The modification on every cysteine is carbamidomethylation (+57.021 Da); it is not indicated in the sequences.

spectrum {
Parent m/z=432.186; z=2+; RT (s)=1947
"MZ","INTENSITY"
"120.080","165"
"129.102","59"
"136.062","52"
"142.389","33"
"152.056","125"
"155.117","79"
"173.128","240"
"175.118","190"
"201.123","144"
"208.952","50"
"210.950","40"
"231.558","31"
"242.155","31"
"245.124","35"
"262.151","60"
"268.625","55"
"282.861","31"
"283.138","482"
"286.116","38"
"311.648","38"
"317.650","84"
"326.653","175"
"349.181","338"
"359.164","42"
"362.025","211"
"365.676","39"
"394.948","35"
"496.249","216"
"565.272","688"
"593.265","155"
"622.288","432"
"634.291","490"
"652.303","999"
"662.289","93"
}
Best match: LSS[Phospho]FSSR
Estimated confidence: secure
Not ruled out: -
Calculated mass: 862.3586 Da; Matched intensity: 62%; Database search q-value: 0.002; Protein: Arf-GAP with SH3 domain, ANK repeat and PH domain-containing protein 1 (ASAP1, Q9ULH1); Location: 8-14; Organism: Homo sapiens
Peak labels:
- y(1), 175.118
- y(2), 262.151
- y(3), 349.181
- y(4), 496.249
- b(2), 201.123
- y(2)-NH3, 245.124
- y(5)-H3PO4, 565.272
- y(5)-H3PO4++, 283.138
- y(6)-H3PO4, 652.303
- y(6)-H3PO4++, 326.653
- a(2), 173.128
- imm. F, 120.080

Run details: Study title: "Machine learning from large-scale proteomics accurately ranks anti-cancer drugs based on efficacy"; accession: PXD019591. The sample is from Homo sapiens. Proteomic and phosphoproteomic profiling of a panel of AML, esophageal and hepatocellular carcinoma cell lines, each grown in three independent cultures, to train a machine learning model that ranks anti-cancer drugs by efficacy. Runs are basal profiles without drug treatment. The sample: material: cancer cell line. The digesting enzyme was trypsin. Acquisition instrument: Q Exactive Plus.